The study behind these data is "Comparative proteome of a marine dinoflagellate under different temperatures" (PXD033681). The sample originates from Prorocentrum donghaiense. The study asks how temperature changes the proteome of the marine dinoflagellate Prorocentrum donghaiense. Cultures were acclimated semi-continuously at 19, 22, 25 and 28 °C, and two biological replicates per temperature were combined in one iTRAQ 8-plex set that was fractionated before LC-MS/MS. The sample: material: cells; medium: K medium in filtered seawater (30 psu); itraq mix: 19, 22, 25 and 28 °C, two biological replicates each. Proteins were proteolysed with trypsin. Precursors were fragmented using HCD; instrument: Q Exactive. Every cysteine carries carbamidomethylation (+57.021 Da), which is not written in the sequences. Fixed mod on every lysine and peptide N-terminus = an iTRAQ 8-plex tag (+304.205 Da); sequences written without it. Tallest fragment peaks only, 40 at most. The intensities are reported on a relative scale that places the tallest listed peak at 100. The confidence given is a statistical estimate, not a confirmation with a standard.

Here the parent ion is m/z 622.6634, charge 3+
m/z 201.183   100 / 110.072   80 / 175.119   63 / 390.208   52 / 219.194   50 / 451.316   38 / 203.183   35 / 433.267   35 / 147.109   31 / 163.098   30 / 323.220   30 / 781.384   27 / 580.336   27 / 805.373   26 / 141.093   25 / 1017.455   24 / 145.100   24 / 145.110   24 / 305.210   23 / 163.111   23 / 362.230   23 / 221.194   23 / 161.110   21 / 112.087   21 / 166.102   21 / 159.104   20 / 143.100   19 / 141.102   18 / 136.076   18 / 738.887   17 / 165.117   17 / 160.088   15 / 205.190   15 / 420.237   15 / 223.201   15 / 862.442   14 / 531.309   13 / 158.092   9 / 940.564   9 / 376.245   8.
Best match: GAFLRPDSVNDTNR
Estimated confidence: 99%
Close rivals: nothing close
Modifications: only the fixed ones
Molecular formula: C72[13C]7H128N25[15N]O26
Monoisotopic mass: 1864.9698 Da
Precursor mass error: -0.8 ppm
Bond coverage: 7 of 13
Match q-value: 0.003
From protein: N-acetyl-gamma-glutamyl-phosphate reductase dimerisation domain-containing protein (PCOR1329_LOCUS21426, A0ABN9RNN5)
Neutral mass: 1864.968 Da
Residues whose order the peaks leave open: L4-R5, P6-D7, S8-D11, T12-N13
Annotated peaks:
m/z 201.183   100 unknown / 110.072   80 unknown / 175.119   63 y1 / 390.208   52 y3 / 219.194   50 unknown / 451.316   38 unknown / 203.183   35 unknown / 433.267   35 b2 / 147.109   31 unknown / 163.098   30 unknown / 323.220   30 unknown / 781.384   27 unknown / 580.336   27 b3 / 805.373   26 y7 / 141.093   25 unknown / 1017.455   24 y9 / 145.100   24 unknown / 145.110   24 unknown / 305.210   23 intact tag / 163.111   23 unknown / 362.230   23 b1 / 221.194   23 unknown / 161.110   21 unknown / 112.087   21 imm. R-NH3 / 166.102   21 unknown / 159.104   20 unknown / 143.100   19 unknown / 141.102   18 unknown / 136.076   18 unknown / 738.887   17 b11^2 / 165.117   17 unknown / 160.088   15 unknown / 205.190   15 unknown / 420.237   15 unknown / 223.201   15 unknown / 862.442   14 unknown / 531.309   13 b7^2 / 158.092   9 y1-NH3 / 940.564   9 unknown / 376.245   8 unknown.